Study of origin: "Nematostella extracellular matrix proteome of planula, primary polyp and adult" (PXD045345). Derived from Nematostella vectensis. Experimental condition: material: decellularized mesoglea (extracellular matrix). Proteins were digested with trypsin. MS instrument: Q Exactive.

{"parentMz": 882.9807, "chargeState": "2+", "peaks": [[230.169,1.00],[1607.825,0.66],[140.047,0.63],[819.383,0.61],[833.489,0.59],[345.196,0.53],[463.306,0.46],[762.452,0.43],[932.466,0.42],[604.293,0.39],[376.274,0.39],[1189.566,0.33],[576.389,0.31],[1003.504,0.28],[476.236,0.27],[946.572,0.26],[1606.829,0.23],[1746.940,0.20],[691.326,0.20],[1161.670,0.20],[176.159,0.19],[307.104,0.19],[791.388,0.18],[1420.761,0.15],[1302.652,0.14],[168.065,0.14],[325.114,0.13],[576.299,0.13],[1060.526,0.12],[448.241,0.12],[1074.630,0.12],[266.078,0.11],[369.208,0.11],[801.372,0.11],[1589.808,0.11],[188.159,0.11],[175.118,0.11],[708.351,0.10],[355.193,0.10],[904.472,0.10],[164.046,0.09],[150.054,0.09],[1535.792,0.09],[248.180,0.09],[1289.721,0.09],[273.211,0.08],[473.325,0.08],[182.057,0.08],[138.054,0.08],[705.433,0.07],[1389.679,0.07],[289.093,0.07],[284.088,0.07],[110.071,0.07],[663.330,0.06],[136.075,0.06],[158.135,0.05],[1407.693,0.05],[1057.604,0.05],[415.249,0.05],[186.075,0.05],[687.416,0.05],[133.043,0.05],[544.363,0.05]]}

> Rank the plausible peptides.
#1 [+229.1629]-DMQSQIAGEISK[+229.1629], probability 0.99

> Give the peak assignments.
376.274 → y(1)
463.306 → y(2)
576.389 → y(3)
705.433 → y(4)
762.452 → y(5)
833.489 → y(6)
946.572 → y(7)
1074.630 → y(8)
1161.670 → y(9)
1289.721 → y(10)
1420.761 → y(11)
345.196 → b(1)
476.236 → b(2)
604.293 → b(3)
691.326 → b(4)
819.383 → b(5)
932.466 → b(6)
1003.504 → b(7)
1060.526 → b(8)
1189.566 → b(9)
1302.652 → b(10)
1389.679 → b(11)
687.416 → y(4)-H2O
1057.604 → y(8)-NH3
801.372 → b(5)-H2O
448.241 → a(2)
576.299 → a(3)
663.330 → a(4)
791.388 → a(5)
904.472 → a(6)
230.169 → whole tag